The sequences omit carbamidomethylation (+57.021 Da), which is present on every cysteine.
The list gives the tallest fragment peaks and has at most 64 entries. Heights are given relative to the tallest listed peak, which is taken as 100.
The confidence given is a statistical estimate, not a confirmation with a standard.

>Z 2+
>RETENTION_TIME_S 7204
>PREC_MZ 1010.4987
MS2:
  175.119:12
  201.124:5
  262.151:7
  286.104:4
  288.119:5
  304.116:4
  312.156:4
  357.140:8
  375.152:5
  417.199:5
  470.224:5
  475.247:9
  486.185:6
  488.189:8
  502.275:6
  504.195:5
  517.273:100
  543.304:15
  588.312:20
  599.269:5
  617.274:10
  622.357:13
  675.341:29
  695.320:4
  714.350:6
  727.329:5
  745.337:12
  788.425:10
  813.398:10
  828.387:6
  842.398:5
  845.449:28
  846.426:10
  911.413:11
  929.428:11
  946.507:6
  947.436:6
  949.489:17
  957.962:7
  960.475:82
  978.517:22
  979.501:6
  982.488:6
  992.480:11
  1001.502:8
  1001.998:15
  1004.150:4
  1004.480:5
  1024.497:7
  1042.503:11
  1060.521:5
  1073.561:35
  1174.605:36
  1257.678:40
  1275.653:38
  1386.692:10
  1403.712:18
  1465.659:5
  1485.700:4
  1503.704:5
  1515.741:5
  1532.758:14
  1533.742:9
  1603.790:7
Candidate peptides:
1. ISESAEQTTLDGLSAPGTSR | 99%
Chemical formula: C82H138N24O35; Monoisotopic mass: 2018.9756 Da; Precursor mass error: +3.6 ppm; Matched intensity: 65%; Bonds covered: 15 of 19; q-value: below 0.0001; Measured neutral mass: 2018.983 Da; Stretches of unproven order: I1-S2, E3-S4, P16-T18
Assignments:
y1: 175.119
y2: 262.151
y5: 517.273
y6: 588.312
y7: 675.341
y8: 788.425
y9: 845.449
y10: 960.475
y11: 1073.561
y12: 1174.605
y13: 1275.653
y14: 1403.712
y15: 1532.758
y16: 1603.790
b2: 201.124
b4: 417.199
b6: 617.274
b7: 745.337
b9: 947.436
b10: 1060.521
y14-NH3: 1386.692
y15-NH3: 1515.741
b3-H2O: 312.156
b5-H2O: 470.224
b6-H2O: 599.269
b7-H2O: 727.329
b9-H2O: 929.428
b10-H2O: 1042.503
b15-H2O: 1485.700
int(SES-H2O): 286.104
int(ESA): 288.119
int(SES): 304.116
int(SESA): 375.152

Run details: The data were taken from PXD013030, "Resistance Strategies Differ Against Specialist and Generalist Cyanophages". Protease: trypsin. Instrument and fragmentation method: Q Exactive, HCD.